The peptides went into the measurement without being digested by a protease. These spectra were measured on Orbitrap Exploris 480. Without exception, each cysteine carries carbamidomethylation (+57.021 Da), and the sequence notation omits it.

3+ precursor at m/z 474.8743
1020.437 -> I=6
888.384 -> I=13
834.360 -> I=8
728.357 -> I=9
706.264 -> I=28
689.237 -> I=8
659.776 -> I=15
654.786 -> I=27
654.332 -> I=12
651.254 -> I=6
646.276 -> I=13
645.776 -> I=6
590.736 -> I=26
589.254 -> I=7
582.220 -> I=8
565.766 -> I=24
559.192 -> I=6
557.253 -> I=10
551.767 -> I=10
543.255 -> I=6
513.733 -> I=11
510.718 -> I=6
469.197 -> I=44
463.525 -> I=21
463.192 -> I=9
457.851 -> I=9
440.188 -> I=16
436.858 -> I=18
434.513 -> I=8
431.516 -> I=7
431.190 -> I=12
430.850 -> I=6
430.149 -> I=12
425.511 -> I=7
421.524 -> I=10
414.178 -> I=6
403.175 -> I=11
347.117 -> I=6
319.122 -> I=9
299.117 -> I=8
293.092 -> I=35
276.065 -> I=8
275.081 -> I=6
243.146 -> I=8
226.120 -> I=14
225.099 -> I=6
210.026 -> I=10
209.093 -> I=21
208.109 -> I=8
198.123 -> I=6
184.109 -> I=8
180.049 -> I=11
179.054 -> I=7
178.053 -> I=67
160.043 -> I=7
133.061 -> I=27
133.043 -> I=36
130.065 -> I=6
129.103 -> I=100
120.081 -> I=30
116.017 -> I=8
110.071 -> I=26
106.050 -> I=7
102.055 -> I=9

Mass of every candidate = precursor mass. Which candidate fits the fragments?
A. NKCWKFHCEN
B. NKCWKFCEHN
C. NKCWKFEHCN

The answer is C, NKCWKFEHCN.

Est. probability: 99%
Explained peaks: y1 at 133.061, y2 at 293.092, y3 at 430.149, y4 at 559.192, y5 at 706.264, y6 at 834.360, y7 at 1020.437, y7^2 at 510.718, y8^2 at 590.736, y9^2 at 654.786, y9^3 at 436.858, b2 at 243.146, b3 at 403.175, b4 at 589.254, b8^2 at 565.766, b9^2 at 645.776, y2-H2O at 275.081, y2-NH3 at 276.065, y5-NH3 at 689.237, y8-NH3^2 at 582.220, y9-NH3^2 at 646.276, b2-NH3 at 226.120, b8-NH3^2 at 557.253, p-NH3^3 at 469.197, int. CW-CO at 319.122, int. CW at 347.117, int. FEH at 414.178, immonium E at 102.055, immonium H at 110.071, immonium F at 120.081, immonium C(cam) at 133.043